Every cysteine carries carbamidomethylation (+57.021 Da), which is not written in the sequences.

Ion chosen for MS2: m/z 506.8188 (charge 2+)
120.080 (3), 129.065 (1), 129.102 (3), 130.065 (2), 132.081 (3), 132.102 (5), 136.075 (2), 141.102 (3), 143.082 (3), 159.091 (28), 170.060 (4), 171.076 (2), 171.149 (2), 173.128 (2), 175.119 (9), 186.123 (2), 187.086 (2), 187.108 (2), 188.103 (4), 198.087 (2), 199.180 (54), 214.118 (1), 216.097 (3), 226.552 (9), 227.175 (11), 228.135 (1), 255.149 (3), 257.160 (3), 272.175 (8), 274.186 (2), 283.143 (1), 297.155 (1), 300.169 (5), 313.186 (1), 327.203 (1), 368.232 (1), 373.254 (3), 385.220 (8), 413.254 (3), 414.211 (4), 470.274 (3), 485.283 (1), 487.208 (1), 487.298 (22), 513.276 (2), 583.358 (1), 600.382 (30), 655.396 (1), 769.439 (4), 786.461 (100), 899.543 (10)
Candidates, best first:
- IIWLNVVR [99%]
Modifications: none; Formula: C49H81N13O10; Precursor error: +0.1 ppm; Matched intensity: 82%; Bond coverage: 7 of 7; Source protein: Ig-like domain (Group 3) (CBS1_04245, A0ABX5QRR5); Protein's organism: Fervidobacterium changbaicum; Residues whose order the peaks leave open: none
Fragment matches:
120.080 3 ?
129.065 1 ?
129.102 3 ?
130.065 2 ?
132.081 3 ?
132.102 5 ?
136.075 2 ?
141.102 3 ?
143.082 3 ?
159.091 28 imm W
170.060 4 ?
171.076 2 ?
171.149 2 ?
173.128 2 ?
175.119 9 y1
186.123 2 int NV-CO
187.086 2 ?
187.108 2 ?
188.103 4 ?
198.087 2 ?
199.180 54 a2
214.118 1 int NV
216.097 3 ?
226.552 9 ?
227.175 11 b2
228.135 1 int LN
255.149 3 ?
257.160 3 y2-NH3
272.175 8 int IW-CO
274.186 2 y2
283.143 1 ?
297.155 1 ?
300.169 5 int IW
313.186 1 int NVV
327.203 1 int LNV
368.232 1 ?
373.254 3 y3
385.220 8 y6-NH3++
413.254 3 b3
414.211 4 int WLN
470.274 3 y4-NH3
485.283 1 ?
487.208 1 ?
487.298 22 y4
513.276 2 ?
583.358 1 y5-NH3
600.382 30 y5
655.396 1 ?
769.439 4 y6-NH3
786.461 100 y6
899.543 10 y7

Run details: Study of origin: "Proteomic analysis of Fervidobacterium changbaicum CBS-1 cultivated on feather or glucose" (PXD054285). Source organism: Fervidobacterium changbaicum. Sample conditions: strain: CBS-1; genome: CP026721. enzyme=trypsin. The spectra were recorded on Orbitrap Exploris 480.